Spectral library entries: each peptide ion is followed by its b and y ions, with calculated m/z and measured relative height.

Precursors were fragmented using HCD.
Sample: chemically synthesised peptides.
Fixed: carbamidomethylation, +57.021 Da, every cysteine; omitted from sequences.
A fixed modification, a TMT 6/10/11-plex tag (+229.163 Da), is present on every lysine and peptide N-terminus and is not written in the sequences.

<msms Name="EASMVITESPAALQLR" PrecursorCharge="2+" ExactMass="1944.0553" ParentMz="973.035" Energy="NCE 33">
<masses>747.391 648.322 359.213 517.282 1085.595 860.475 855.505 1198.679 430.250 175.119 1297.747 768.473 1090.565 1177.597 1586.857 984.547 961.523 1428.788 1515.820 288.203 416.262 529.346 600.383 1345.687</masses>
<heights>100 92 87 68 65 58 57 55 46 41 32 30 28 28 23 20 19 16 16 6 5 5 5 4</heights>
<ann>"b5" "b4" "b1" "b3" "y10" "b6" "y8" "y11" "b2" "y1" "y12" "y7" "b8" "b9" "y15" "y9" "b7" "y13" "y14" "y2" "y3" "y4" "y5" "b11"</ann>
</msms>

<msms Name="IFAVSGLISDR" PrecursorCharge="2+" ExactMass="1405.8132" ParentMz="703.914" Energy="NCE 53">
<masses>175.119 343.254 490.323 561.360 660.428 290.146 747.460 377.178 804.482 490.262 374.203 917.505</masses>
<heights>100 61 39 37 11 8 7 6 6 2 1 1</heights>
<ann>"y1" "b1" "b2" "b3" "b4" "y2" "b5" "y3" "b6" "y4" "y7(2+)" "y9"</ann>
</msms>

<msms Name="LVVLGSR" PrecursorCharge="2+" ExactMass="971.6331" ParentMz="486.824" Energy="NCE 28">
<masses>541.391 175.119 630.393 343.254 654.475 442.323 798.529 531.325 711.497 432.257 319.172 262.151</masses>
<heights>100 97 97 87 78 72 52 49 47 19 12 7</heights>
<ann>"b3" "y1" "y6" "b1" "b4" "b2" "b6" "y5" "b5" "y4" "y3" "y2"</ann>
</msms>

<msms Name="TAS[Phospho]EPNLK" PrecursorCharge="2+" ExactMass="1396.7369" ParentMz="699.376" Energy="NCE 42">
<masses>700.456 376.276 331.218 402.255 489.360 603.403 350.731</masses>
<heights>100 82 59 40 31 12 4</heights>
<ann>"y4" "y1" "b1" "b2" "y2" "y3" "y4(2+)"</ann>
</msms>

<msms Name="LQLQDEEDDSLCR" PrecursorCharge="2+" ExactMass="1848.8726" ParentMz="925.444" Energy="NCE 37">
<masses>535.266 471.313 650.293 343.254 827.482 1023.405 175.119 584.397 712.456 1315.621 1379.574 765.320 956.525 1200.595 1138.432 894.362 335.150 1266.490 1085.568 1507.633 448.234 1402.654 1515.738</masses>
<heights>100 61 51 49 35 32 29 24 20 17 14 12 12 12 11 10 8 8 7 7 6 6 2</heights>
<ann>"y4" "b2" "y5" "b1" "b5" "y8" "y1" "b3" "b4" "b9" "y11" "y6" "b6" "b8" "y9" "y7" "y2" "y10" "b7" "y12" "y3" "b10" "b11"</ann>
</msms>

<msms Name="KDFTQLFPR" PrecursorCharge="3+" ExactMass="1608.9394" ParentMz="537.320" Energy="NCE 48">
<masses>351.731 539.818 175.119 272.172 475.789 425.265 908.499 419.240 532.324 294.218 660.383 702.455 761.430 596.361 1023.526 849.523 950.571 210.124 718.421 1078.630</masses>
<heights>100 54 43 38 37 26 21 12 12 9 6 6 6 5 5 4 4 2 2 2</heights>
<ann>"b2(2+)" "b5(2+)" "y1" "y2" "b4(2+)" "b3(2+)" "y7" "y3" "y4" "b1(2+)" "y5" "b2" "y6" "b6(2+)" "y8" "b3" "b4" "y3(2+)" "b8(2+)" "b5"</ann>
</msms>

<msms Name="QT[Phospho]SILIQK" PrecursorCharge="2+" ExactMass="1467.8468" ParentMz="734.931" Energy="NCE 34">
<masses>376.276 930.619 504.334 730.502 358.229 617.418 843.586 539.243 852.443 739.359 965.527 1093.586 1111.633</masses>
<heights>100 89 78 77 65 49 21 20 18 12 9 9 4</heights>
<ann>"y1" "y6" "y2" "y4" "b1" "y3" "y5" "b2" "b5" "b4" "b6" "b7" "y7"</ann>
</msms>

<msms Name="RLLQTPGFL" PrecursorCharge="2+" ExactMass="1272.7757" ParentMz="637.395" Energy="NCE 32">
<masses>571.848 433.245 498.314 421.276 279.170 841.546 534.292 740.498 370.753 995.620 386.271 469.803 612.439 132.102 336.192 1142.688 499.355</masses>
<heights>100 61 54 32 24 22 12 12 11 11 7 7 7 6 3 3 2</heights>
<ann>"b8(2+)" "y4" "b7(2+)" "b5(2+)" "y2" "b5" "y5" "b4" "b4(2+)" "b7" "b1" "b6(2+)" "b3" "y1" "y3" "b8" "b2"</ann>
</msms>

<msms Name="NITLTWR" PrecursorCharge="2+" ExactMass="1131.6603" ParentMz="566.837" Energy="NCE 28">
<masses>175.119 772.477 671.429 344.213 457.297 676.378 789.462 958.556 575.330 361.198</masses>
<heights>100 69 35 31 28 27 22 17 8 7</heights>
<ann>"y1" "b5" "b4" "b1" "b2" "y5" "y6" "b6" "y4" "y2"</ann>
</msms>

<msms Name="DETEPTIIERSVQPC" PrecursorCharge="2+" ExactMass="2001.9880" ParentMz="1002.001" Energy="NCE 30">
<masses>864.454 704.330 276.101 1299.673 345.197 474.240 575.287 179.048 707.375 746.361 800.425 912.981 988.488 1015.515 902.430 1128.599 1529.763</masses>
<heights>100 82 73 55 45 36 27 18 18 18 18 18 18 18 9 9 9</heights>
<ann>"b13(2+)" "b4" "y2" "y11" "b1" "b2" "b3" "y1" "b10(2+)" "y6" "b12(2+)" "b14(2+)" "y8" "b7" "b6" "b8" "y13"</ann>
</msms>